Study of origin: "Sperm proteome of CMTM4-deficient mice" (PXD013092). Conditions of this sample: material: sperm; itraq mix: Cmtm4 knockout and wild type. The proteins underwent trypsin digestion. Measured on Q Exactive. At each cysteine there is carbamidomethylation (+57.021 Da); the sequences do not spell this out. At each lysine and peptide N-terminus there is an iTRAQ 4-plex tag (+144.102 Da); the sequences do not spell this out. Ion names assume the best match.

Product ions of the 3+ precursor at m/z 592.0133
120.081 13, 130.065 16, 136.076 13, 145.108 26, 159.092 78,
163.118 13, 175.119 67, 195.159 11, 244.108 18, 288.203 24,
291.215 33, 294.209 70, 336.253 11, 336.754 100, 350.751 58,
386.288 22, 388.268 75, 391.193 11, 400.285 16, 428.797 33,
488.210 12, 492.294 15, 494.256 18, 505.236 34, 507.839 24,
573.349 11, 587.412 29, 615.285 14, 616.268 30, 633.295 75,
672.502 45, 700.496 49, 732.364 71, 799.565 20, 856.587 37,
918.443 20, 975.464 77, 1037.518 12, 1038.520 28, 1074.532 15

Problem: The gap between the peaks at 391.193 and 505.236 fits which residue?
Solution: Gap of 114.043 observed, consistent with residue mass 114.043 for asparagine (N).

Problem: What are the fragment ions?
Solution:
y1 +R 175.12
y3 +TD 391.19
y4 +N 505.24
y5 +Q 633.30
y6 +V 732.36
y7 +W 918.44
y8 +G 975.46
y9 +V 1074.53
b3 +KLG 587.41
b3²⁺ 294.21
b4 +L 700.50
b4²⁺ 350.75
b5 +V 799.57
b5²⁺ 400.29
b6 +G 856.59
b6²⁺ 428.80
y4-NH3 488.21
y5-H2O 615.29
y5-NH3 616.27
a4 672.50
internal-GW 244.11
imm W 159.09
tag ion 145.11

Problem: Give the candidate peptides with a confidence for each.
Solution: KLGLVGWVQNTDR [firm, 99%]

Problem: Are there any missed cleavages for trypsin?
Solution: The count is 1, after K1.

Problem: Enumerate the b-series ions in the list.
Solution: b3, b4, b5 and b6.